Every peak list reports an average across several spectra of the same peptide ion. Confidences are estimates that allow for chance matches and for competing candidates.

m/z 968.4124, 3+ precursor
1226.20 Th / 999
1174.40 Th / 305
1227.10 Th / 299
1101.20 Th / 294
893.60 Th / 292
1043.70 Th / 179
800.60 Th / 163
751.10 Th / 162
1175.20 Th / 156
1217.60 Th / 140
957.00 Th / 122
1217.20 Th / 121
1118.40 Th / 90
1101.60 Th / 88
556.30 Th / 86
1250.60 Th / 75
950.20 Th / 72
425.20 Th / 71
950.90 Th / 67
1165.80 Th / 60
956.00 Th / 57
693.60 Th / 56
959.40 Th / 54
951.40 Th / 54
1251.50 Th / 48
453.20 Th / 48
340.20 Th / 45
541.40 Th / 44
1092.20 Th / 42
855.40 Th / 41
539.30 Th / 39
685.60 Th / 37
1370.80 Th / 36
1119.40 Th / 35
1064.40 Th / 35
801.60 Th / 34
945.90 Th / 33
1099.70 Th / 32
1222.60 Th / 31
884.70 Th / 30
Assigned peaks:
m/z 541.40: y5
m/z 855.40: y8
m/z 693.60: y12²⁺
m/z 800.60: y14²⁺
m/z 1043.70: y17²⁺
m/z 1101.20: y18²⁺
m/z 1174.40: y19²⁺
m/z 1226.20: y20²⁺
m/z 340.20: b3
m/z 453.20: b4
m/z 556.30: b5
m/z 1118.40: b9
m/z 1250.60: b20²⁺
m/z 1217.20: y20-H2O²⁺
m/z 539.30: b5-NH3
m/z 425.20: a4
m/z 751.10: y13²⁺ or b12-H2O²⁺
m/z 893.60: y15²⁺ or y22³⁺
m/z 1119.40: b9 M+1
ID: Q[Gln->pyro-Glu]NNICFDNWWVDEYHTQADHSAAR - high
Matched intensity: 67%
Source protein: Alpha-1-macroglobulin (A1m, Q63041)
Residues: 426-449
Protein's organism: Rattus norvegicus
Order not shown by the fragments: Q1-N3, N8-W9, V11-D12, E13-T16, Q17-D19, S21-R24

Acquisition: Sampled organism(s): Rattus norvegicus. Fragment ions were generated by CID. Fragment masses are of low resolution, good to about 0.5 m/z.